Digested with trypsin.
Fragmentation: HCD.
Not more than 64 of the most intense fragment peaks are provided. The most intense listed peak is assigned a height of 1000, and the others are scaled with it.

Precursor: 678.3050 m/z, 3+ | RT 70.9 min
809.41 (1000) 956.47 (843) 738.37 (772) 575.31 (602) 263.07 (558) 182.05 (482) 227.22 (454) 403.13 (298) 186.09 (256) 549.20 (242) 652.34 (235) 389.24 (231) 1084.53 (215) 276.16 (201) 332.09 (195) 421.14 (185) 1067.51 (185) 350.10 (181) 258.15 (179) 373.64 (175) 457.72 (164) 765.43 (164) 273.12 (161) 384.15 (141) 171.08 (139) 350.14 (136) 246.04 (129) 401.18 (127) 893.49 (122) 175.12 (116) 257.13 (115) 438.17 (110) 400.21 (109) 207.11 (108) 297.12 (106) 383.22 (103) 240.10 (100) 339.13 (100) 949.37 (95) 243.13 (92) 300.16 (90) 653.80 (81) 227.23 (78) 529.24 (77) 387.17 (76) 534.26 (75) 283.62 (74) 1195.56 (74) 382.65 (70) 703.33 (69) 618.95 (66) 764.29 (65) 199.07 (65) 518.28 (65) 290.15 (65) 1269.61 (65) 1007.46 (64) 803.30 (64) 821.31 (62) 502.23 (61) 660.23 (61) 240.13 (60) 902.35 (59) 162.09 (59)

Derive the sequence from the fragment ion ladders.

Precursor at m/z 678.3050 and 3+, hence neutral mass 2031.893 Da.

y series | from C-terminus | start H2O + H+ (19.018):
y2 276.16: +257.14 = a gap that fits E + K, or R + T (order open)
y3 389.24: +113.08 = L/I
y4 518.28: +129.04 = E
y5 575.31: +57.03 = G
y6 738.37: +163.06 = Y
y7 809.41: +71.04 = A
y8 956.47: +147.06 = F
y9 1084.53: +128.06 = Q
y11 1269.61: +185.08 = a gap that fits A + N, or G + Q (order open)
Step from the final y ion to the whole peptide (MH+): 763.29 = unidentified residues

The b-ion series, read from the N-terminus, with a start of 1.007 (one proton):
b2 263.07: +262.06 = a gap that fits D + M(+15.99), or M + M (order open)
b3 350.10: +87.03 = S
b4 421.14: +71.04 = A
b5 549.20: +128.06 = Q
b7 764.29: +215.09 = a gap that fits N + T, or Q + S (order open)
b8 821.31: +57.02 = G
b9 949.37: +128.06 = Q

Combined: [262.06]SAQ[215.09]GQQFAYGEL[257.14]. These steps give only the mass of each gap. I and L are not distinguished.

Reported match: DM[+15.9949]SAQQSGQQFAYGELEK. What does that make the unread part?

- DM[+15.9949]: calculated 262.062, observed 262.06
- QS: calculated 215.091, observed 215.09
- EK: calculated 257.138, observed 257.14
Its calculated mass is 2031.884 Da, and the precursor gives 2031.893.

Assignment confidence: confident
Peaks accounted for: 186.09 = internal GQ; 199.07 = b2-CH4SO; 243.13 = internal EL; 257.13 = internal QQ; 258.15 = y2-H2O; 263.07 = b2; 273.12 = internal QSG; 276.16 = y2; 300.16 = internal GEL; 332.09 = b3-H2O; 350.10 = b3; 350.14 = internal YGE; 389.24 = y3; 401.18 = internal QQSG; 403.13 = b4-H2O; 421.14 = b4; 518.28 = y4; 549.20 = b5; 575.31 = y5; 660.23 = b6-NH3; 738.37 = y6; 764.29 = b7; 803.30 = b8-H2O; 809.41 = y7; 821.31 = b8; 949.37 = b9; 956.47 = y8; 1067.51 = y9-NH3; 1084.53 = y9; 1195.56 = y10-NH3; 1269.61 = y11